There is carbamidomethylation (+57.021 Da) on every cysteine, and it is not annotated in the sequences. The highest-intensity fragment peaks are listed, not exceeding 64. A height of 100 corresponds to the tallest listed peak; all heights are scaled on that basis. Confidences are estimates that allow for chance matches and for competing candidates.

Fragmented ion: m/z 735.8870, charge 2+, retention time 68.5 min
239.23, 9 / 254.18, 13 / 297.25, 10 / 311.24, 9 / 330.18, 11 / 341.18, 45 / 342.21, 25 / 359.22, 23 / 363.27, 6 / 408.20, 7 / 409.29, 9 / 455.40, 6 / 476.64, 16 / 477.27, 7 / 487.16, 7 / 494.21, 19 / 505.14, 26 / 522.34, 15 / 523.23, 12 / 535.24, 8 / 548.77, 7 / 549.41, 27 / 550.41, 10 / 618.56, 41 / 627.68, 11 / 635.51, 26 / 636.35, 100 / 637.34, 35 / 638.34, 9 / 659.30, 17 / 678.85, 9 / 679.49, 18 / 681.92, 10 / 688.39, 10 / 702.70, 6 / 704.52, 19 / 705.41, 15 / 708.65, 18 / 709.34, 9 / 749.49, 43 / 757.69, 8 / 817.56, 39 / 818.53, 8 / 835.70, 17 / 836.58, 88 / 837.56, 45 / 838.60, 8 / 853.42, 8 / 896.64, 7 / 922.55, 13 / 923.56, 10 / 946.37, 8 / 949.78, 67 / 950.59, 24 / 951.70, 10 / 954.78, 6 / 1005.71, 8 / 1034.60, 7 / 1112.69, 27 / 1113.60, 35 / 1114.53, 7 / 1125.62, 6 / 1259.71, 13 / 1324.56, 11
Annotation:
| m/z | ion |
|---|---|
| 549.41 | y5 |
| 636.35 | y6 +S |
| 749.49 | y7 +L |
| 836.58 | y8 +S |
| 949.78 | y9 +L |
| 1112.69 | y10 +Y |
| 1259.71 | y11 +F |
| 359.22 | b3 +NPF |
| 522.34 | b4 +Y |
| 635.51 | b5 +L |
| 922.55 | b8 +SLS |
| 341.18 | b3-H2O |
| 704.52 | b6-H2O |
| 817.56 | b7-H2O |
| 550.41 | y5 M+1 |
| 637.34 | y6 M+1 |
| 837.56 | y8 M+1 |
| 950.59 | y9 M+1 |
What it could be:
* NPFYLSLSPYAAK, probability 0.99
Bonds covered: 7 of 12 | Stretches of unproven order: N1-P2, P9-K13

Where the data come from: Taxonomy: Sus scrofa domesticus. Recorded for this sample: strain: Pietrain; material: epididymal spermatozoa; health: mature fertile; fraction: gel band 18; extract: SDS extraction, SDS-PAGE in-gel tryptic digest. The proteins had been digested by trypsin. MS/MS on LTQ Orbitrap Velos, fragmentation by CID. The fragment scans are low resolution (about ±0.5 m/z).